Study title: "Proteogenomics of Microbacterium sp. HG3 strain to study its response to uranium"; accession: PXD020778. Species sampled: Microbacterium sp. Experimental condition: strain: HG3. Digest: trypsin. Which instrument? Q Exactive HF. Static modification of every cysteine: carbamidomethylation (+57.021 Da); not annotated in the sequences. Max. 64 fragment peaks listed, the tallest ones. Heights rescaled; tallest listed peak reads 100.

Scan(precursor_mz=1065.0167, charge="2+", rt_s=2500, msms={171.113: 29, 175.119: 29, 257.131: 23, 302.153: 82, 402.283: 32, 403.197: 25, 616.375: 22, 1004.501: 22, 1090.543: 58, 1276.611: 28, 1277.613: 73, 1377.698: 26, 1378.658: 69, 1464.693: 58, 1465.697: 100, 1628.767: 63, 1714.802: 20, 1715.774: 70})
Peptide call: VAMLSYSTGESGSGADVDKVR
Chance of being right: 0.90
Other contenders: none close
PTMs: none
Molecular formula: C88H145N25O34S
Explained intensity: 55%
Backbone bonds with an ion: 9 of 20
Residues whose order the peaks leave open: V1-A2, S5-Y6, S7-T8, G9-E10, S11-D16, V17-D18, K19-V20
Peak labels: 171.113 is b2, 175.119 is y1, 302.153 is b3, 402.283 is y3, 616.375 is y5, 1090.543 is y11, 1276.611 is y13, 1464.693 is y15, 1465.697 is y15 iso1, 1714.802 is y17